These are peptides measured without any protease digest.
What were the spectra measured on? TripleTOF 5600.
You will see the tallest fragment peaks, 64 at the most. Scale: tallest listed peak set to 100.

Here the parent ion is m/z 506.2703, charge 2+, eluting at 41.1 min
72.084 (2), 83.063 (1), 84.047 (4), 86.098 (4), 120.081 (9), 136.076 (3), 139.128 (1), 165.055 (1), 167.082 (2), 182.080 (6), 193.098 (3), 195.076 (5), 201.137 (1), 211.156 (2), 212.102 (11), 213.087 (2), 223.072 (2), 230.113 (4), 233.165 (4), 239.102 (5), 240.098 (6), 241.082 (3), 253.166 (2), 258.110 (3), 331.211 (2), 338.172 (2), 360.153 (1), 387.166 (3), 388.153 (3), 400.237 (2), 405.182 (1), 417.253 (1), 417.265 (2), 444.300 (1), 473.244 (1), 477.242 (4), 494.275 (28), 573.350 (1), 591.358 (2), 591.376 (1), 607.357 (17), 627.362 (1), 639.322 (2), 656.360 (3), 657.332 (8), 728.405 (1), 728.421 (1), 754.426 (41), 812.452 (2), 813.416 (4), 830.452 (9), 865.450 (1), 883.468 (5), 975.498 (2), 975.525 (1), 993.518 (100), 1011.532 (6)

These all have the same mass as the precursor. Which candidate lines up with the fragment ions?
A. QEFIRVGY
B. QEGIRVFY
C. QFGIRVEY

Answer: A (QEFIRVGY). Matches among the b and y ions: 10 for A, 5 for B and 3 for C.

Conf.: 99%
Peak annotations: immonium L/I 86.098, immonium F 120.081, immonium Y 136.076, y1 182.080, a2 230.113, y2 239.102, b2-H2O 240.098, b2-NH3 241.082, b2 258.110, y3 338.172, b3-H2O 387.166, b3-NH3 388.153, b3 405.182, int(FIR) 417.265, y4-NH3 477.242, y4 494.275, y5 607.357, b5-H2O 656.360, b5-NH3 657.332, y6 754.426, b7-H2O 812.452, b7-NH3 813.416, b7 830.452, y7-H2O 865.450, y7 883.468, p 1011.532